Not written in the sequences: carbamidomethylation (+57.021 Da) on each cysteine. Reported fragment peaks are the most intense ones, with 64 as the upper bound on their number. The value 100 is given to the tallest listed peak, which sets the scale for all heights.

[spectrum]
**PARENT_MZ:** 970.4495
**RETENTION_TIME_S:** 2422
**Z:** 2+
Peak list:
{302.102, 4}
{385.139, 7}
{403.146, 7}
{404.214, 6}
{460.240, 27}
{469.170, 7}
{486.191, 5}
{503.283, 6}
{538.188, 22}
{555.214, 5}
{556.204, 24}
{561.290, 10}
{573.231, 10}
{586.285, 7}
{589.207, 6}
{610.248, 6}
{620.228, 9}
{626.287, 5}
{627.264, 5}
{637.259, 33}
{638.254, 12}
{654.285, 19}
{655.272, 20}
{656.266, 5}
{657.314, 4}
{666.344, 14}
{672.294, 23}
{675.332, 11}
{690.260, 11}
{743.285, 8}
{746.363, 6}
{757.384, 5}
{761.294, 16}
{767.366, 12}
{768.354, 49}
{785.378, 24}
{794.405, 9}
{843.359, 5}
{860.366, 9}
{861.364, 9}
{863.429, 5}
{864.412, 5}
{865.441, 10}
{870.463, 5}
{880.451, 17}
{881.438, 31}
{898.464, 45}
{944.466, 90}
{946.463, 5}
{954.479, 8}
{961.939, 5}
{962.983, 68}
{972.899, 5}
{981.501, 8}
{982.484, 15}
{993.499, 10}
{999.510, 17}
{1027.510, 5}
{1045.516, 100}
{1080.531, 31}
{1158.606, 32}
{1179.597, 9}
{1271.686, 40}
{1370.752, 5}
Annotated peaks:
y3: 404.214
y4: 503.283
y5: 666.344
y6: 794.405
y7: 865.441
y8: 993.499
y9: 1080.531
y10: 1179.597
b3: 302.102
b4: 403.146
b6: 589.207
b7: 690.260
b8: 761.294
b9: 860.366
b4-H2O: 385.139
b8-H2O: 743.285
p-NH3++: 961.939
b9 isotope: 861.364
Sequence: DDATADTAVSQAQYVQEK
Reliability: very strong, 99%
Next best: none in contention
Modifications: none | Formula: C80H126N22O34 | Intensity explained: 17% | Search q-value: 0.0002 | Precursor neutral mass: 1938.884 Da

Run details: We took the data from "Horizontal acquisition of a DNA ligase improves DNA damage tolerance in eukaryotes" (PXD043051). Sample from Adineta vaga. Conditions of this sample: material: whole animal soluble protein extract. Digestion protease: trypsin. Spectrometer: timsTOF Pro.